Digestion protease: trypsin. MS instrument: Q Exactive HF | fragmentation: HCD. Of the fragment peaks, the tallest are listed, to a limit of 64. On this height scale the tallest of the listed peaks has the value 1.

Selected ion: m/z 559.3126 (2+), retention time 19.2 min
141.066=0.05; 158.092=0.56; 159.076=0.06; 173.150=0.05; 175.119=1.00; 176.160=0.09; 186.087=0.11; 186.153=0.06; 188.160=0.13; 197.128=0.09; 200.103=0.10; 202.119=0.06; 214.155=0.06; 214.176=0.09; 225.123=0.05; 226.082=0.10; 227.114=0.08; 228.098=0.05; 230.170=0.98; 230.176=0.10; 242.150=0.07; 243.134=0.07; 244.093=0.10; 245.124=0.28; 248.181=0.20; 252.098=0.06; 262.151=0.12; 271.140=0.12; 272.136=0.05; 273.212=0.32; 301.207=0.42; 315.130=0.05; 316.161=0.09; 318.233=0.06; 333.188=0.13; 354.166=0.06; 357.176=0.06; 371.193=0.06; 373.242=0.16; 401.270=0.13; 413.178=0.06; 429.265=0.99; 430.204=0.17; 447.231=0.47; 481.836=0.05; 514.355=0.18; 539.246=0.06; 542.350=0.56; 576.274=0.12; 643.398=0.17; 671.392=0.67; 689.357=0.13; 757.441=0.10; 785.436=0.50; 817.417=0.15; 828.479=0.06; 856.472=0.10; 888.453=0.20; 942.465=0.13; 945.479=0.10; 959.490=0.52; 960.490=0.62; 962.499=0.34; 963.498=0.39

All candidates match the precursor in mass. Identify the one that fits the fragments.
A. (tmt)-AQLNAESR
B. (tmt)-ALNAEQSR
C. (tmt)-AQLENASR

C, peptide (tmt)-AQLENASR. b and y ions with a match: 9 for A, 5 for B and 13 for C.

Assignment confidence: 99%
Explained peaks:
141.066	internal-AS-H2O
158.092	y1-NH3
159.076	internal-AS
175.119	y1
186.087	internal-NA
214.155	internal-QL-CO
225.123	internal-LE-H2O
226.082	internal-EN-H2O
230.170	tag ion
242.150	internal-QL
243.134	internal-LE
244.093	internal-EN
245.124	y2-NH3
262.151	y2
273.212	a1
301.207	b1
315.130	internal-ENA
316.161	y3-NH3
333.188	y3
357.176	internal-LEN
371.193	internal-QLE
401.270	a2
429.265	b2
430.204	y4-NH3
447.231	y4
514.355	a3
542.350	b3
576.274	y5
643.398	a4
671.392	b4
689.357	y6
757.441	a5
785.436	b5
817.417	y7
828.479	a6
856.472	b6